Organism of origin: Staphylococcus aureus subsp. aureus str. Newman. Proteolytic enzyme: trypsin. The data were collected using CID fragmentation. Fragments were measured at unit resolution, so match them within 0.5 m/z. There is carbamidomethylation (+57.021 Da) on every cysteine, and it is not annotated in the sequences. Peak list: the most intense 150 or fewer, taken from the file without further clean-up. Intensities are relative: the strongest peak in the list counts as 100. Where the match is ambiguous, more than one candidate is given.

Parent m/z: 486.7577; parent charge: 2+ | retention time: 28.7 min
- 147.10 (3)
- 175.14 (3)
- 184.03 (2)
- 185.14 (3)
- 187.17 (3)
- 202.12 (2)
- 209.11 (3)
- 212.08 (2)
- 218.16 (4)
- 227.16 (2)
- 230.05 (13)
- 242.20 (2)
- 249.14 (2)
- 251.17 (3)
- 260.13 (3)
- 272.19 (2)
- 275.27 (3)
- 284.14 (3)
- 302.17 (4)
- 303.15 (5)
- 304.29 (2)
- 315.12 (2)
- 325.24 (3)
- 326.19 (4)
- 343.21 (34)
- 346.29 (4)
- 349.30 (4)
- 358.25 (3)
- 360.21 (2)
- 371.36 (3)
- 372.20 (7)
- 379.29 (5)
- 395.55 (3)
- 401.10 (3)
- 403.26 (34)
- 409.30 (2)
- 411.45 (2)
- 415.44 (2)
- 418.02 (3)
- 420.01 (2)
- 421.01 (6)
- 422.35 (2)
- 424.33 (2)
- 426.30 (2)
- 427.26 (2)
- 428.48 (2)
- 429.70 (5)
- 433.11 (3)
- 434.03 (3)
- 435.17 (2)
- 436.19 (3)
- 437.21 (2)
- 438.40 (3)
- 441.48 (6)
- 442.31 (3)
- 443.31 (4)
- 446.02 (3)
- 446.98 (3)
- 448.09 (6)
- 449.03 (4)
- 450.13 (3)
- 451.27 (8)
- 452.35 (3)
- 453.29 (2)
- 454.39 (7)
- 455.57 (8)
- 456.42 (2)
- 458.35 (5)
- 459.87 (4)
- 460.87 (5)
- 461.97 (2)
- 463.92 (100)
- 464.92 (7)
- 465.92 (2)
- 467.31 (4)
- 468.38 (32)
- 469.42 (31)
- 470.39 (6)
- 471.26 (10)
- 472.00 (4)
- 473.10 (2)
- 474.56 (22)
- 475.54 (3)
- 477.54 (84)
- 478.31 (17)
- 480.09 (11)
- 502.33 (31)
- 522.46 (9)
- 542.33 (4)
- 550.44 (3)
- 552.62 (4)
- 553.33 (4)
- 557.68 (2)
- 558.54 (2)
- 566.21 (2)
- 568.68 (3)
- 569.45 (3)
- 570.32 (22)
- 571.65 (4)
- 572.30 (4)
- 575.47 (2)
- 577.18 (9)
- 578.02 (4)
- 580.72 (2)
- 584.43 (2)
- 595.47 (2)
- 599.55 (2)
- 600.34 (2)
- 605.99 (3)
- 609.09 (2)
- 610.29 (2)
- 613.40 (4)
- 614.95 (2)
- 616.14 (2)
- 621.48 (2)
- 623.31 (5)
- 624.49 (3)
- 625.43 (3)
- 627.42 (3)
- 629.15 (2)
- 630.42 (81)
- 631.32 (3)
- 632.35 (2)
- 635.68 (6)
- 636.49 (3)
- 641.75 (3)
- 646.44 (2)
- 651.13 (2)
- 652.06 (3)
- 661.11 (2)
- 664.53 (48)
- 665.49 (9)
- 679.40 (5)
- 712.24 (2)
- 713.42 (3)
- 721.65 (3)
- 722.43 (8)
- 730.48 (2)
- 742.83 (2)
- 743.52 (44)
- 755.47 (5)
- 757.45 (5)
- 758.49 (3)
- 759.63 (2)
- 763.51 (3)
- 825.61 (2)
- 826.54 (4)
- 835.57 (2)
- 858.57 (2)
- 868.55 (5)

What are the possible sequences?
NDIQVGQAK, probability 99%

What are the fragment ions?
477.54	prec-18^2
630.42	y6
743.52	y7
343.21	b3
403.26	y4
502.33	y5
570.32	b5
230.05	b2
471.26	b4
755.47	b7
326.19	b3-17
553.33	b5-17
218.16	y2
346.29	y3
631.32	y6 isotope
627.42	b6
147.10	y1
212.08	b2-18

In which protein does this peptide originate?
Lipoate--protein ligase 1 (SAV1028, A0A0H3JR16), residues 123 to 131.

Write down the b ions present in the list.
b2, b3, b4, b5, b6 and b7.

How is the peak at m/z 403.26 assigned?
That's y4 at m/z 403.26, in other words the last 4 residues (GQAK), charge 1+.

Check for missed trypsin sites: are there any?
No missed cleavages.